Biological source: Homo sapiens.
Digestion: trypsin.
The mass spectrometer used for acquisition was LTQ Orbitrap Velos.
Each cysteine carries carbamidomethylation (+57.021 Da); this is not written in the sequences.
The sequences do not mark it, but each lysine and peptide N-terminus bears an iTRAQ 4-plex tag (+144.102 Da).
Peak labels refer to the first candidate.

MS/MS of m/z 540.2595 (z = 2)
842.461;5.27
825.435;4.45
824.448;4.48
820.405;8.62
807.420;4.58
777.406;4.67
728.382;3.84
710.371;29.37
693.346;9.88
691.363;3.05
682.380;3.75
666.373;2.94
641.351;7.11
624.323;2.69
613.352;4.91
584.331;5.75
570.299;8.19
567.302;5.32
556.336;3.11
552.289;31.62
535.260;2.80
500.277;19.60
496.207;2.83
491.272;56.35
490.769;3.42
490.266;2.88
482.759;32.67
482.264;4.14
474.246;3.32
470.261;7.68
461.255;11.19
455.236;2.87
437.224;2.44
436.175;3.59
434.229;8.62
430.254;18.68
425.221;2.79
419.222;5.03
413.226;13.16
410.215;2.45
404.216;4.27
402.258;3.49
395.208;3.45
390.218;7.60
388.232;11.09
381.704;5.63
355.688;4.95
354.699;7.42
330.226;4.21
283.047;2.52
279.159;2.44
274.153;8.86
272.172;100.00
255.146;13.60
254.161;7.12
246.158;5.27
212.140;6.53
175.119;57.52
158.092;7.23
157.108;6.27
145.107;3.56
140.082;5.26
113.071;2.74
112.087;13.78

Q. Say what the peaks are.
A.
175.119: y1
272.172: y2
274.153: b1
430.254: b2
584.331: b4
641.351: b5
157.108: y1-18
158.092: y1-17
254.161: y2-18
255.146: y2-17
455.236: y5-98
552.289: y6-98
354.699: y7-98^2
413.226: b2-17
567.302: b4-17
624.323: b5-17
710.371: b6-98
355.688: b6-98^2
807.420: b7-98
404.216: b7-98^2
246.158: a1
402.258: a2
556.336: a4
613.352: a5
491.272: p-98^2
112.087: Imm-R-17
145.107: whole tag

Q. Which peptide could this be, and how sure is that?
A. ERPGGS(ph)PR
How sure: confident, 99%

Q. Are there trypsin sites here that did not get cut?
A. None present.